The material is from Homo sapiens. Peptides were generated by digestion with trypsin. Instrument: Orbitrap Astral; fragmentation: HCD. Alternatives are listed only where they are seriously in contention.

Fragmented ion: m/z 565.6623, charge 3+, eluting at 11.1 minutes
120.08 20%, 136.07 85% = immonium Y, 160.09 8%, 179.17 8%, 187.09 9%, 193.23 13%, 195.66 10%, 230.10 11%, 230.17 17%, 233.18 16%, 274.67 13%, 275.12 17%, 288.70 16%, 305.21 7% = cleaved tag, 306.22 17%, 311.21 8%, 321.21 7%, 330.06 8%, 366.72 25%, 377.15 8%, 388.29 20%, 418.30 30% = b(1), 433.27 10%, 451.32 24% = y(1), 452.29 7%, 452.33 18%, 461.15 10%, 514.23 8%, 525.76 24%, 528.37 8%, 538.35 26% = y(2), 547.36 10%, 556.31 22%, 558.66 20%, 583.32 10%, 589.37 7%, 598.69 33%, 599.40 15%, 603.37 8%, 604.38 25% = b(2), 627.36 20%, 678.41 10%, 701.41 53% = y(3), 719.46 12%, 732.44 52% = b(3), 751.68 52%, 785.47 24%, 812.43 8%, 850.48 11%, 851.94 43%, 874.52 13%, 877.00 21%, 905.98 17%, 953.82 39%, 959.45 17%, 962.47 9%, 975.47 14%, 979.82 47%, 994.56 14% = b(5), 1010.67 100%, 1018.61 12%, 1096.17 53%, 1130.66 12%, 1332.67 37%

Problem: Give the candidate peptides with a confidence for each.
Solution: (+304.21)-IWQYVYSK(+304.21) (prob. 99%)

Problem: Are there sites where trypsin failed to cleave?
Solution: No missed cleavages.

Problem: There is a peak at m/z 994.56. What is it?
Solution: m/z 994.56 is labelled b(5), which refers to the first 5 residues (IWQYV), charge 1+.